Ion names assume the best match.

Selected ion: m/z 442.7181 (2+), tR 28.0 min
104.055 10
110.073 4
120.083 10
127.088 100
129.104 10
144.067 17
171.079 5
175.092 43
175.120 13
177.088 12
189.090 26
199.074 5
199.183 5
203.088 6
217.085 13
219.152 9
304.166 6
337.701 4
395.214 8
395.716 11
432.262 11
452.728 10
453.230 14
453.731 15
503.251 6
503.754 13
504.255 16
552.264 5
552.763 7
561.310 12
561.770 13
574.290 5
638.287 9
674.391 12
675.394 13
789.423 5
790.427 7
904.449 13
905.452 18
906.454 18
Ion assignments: 638.287 y6, 304.166 b3 +VFG, 219.152 a2, 104.055 immonium M, 120.083 immonium F
Candidates:
1) VFGEM[+15.9949]ASK 0.90
Modifications: oxidation on M5; Formula: C38H61N9O13S; Matched intensity: 8%; Cleavages seen: 2 of 7; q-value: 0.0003; Order not fixed by the main ion series: V1-F2, E4-K8

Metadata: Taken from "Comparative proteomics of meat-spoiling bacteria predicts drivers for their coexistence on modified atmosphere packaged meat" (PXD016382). Experimental condition: material: bacterial cells; medium: meat simulation medium; time: exponential growth phase. The sample was digested using trypsin. Fragment spectra were generated by HCD and measured on Q Exactive HF-X.